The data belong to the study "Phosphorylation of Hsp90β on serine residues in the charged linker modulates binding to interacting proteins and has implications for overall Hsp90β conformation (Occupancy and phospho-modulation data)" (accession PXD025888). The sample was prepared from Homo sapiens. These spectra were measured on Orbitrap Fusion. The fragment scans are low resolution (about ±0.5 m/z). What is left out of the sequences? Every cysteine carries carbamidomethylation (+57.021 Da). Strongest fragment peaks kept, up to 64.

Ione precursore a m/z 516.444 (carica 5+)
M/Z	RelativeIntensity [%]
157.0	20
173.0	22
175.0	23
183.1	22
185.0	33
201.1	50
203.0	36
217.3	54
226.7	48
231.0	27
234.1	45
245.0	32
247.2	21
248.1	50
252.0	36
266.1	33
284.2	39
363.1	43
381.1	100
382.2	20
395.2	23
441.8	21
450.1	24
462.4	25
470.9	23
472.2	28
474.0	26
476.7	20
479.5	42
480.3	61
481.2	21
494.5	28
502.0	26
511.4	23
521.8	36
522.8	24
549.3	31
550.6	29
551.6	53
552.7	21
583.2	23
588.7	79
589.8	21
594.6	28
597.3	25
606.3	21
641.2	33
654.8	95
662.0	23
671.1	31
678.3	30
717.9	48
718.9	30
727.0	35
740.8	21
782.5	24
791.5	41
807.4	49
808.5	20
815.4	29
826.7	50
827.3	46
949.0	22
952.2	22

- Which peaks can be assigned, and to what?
  284.2: y2 +EK[Label:13C(6)15N(2)], 549.3: y4 +EK[Label:13C(6)15N(2)], 678.3: y5 +E, 807.4: y6 +E, 472.2: y7^2 +K[Label:13C(6)15N(2)], 727.0: y11^2, 791.5: y12^2 +E, 827.3: y13^2 +A, 551.6: y13^3, 949.0: y15^2 +DE, 381.1: b3 +DK[Label:13C(6)15N(2)]E, 480.3: b4 +V, 782.5: y12-H2O^2, 234.1: b2-H2O, 594.6: y14^3 or y9^2, 382.2: b3 M+1, 481.2: b4 M+1, 808.5: y6 M+1

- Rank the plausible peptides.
  1. DK[Label:13C(6)15N(2)]EVSDDEAEEK[Label:13C(6)15N(2)]EDK[Label:13C(6)15N(2)]EEEK[Label:13C(6)15N(2)]EK[Label:13C(6)15N(2)] | 99%